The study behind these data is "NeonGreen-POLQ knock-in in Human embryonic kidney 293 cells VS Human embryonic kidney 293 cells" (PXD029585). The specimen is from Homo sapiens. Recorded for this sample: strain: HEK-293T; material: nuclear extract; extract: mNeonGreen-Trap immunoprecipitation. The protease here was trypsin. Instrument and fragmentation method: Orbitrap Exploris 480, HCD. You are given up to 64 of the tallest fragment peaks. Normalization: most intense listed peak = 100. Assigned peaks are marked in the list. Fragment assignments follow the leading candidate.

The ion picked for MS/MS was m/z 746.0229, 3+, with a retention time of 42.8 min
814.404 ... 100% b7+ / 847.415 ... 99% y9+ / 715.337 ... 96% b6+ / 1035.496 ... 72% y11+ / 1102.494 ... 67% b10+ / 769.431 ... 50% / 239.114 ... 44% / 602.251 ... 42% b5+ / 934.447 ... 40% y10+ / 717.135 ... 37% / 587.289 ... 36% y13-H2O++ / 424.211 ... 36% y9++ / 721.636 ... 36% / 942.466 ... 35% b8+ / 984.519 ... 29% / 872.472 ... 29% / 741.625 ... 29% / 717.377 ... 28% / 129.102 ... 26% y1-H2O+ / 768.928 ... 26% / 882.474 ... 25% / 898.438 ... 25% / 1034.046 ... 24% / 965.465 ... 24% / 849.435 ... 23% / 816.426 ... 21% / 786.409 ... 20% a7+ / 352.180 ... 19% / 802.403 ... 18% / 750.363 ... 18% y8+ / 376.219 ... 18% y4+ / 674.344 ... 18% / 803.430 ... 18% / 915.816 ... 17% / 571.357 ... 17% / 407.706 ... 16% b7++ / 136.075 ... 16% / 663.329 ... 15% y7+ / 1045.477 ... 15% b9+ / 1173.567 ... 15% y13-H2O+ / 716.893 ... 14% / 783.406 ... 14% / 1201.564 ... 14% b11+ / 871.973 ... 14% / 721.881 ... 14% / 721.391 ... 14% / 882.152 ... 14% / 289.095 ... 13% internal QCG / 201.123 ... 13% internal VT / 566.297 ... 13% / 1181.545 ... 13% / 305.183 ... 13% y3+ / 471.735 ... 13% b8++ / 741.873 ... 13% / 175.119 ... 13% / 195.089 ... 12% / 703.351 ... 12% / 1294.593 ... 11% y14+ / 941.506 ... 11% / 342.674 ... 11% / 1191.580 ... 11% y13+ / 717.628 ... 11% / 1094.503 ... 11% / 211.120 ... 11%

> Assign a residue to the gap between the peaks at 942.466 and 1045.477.
The two peaks differ by 103.011; this matches cysteine (C), residue mass 103.009.

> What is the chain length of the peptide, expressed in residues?
Length: 22 residues.

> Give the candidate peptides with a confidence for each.
RQDSDLVQCGVTSPSSAEATGK [very strong]

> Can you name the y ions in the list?
y3, y4, y7, y8, y9, y10, y11, y13 and y14.

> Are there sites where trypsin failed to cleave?
The peptide has 1, after R1.

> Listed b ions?
b5, b6, b7, b8, b9, b10 and b11.

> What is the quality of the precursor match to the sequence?
+1.4 ppm, based on a calculated m/z of 746.0219.